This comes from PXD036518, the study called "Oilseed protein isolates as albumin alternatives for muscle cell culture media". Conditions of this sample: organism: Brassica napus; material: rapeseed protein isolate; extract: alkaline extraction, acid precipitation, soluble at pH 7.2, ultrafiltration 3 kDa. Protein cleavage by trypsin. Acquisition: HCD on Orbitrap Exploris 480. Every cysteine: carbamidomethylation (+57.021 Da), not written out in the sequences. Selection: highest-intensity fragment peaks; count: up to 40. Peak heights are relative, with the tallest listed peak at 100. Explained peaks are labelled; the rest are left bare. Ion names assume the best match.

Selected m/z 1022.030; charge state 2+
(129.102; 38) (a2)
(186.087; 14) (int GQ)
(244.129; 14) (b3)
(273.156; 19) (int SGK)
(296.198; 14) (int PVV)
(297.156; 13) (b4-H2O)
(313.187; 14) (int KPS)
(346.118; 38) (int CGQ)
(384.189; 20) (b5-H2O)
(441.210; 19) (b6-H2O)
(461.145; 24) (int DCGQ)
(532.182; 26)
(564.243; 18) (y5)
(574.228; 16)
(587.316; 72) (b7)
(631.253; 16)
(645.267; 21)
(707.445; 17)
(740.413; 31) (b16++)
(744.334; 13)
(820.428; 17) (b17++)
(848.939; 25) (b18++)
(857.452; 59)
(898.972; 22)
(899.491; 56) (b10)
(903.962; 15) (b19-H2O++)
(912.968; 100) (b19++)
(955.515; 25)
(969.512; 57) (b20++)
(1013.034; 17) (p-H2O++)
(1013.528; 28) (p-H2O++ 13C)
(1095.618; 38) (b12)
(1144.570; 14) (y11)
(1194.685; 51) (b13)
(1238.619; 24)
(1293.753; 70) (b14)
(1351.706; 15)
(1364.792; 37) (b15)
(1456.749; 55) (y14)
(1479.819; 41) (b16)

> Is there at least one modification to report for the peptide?
No, nothing to report.

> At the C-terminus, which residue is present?
That is serine (S).

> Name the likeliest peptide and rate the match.
VGSASGKPSKPVVVADCGQLS
Assignment confidence: 99%